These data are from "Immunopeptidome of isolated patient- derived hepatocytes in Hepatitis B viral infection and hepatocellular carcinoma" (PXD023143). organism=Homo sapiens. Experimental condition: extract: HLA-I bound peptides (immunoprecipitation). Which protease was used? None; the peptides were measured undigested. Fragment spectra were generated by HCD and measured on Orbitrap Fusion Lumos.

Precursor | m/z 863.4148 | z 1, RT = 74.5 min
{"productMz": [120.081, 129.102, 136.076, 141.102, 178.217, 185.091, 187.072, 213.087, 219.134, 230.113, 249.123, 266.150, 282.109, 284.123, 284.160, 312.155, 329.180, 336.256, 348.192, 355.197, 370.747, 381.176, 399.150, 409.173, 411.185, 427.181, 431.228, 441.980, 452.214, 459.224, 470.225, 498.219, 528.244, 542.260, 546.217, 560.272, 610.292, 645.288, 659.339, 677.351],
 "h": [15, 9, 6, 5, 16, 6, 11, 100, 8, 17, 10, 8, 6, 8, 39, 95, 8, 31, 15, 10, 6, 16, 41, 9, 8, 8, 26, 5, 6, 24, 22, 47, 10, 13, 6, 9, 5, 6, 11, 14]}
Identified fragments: y2+ at 219.134 | y6+ at 677.351 | b2+ at 187.072 | b3+ at 284.123 | b4+ at 399.150 | b5+ at 498.219 | b6+ at 645.288 | y3-H2O+ at 348.192 | y6-H2O+ at 659.339 | a5+ at 470.225 | internal PDV at 312.155 | internal PDVF at 459.224 | internal PDVFT at 560.272 | F immonium at 120.081
Match: DAPDVFTV
Confidence in the match: 98%
Modifications: none | Monoisotopic mass: 862.4072 Da | Error: +0.3 ppm | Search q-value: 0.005 | Source protein: Protein mono-ADP-ribosyltransferase PARP4 (PARP4, Q9UKK3) | Residues: 709-716 | Protein's organism: Homo sapiens | Neutral mass: 862.408 Da | Residues whose order the peaks leave open: D1-A2, T7-V8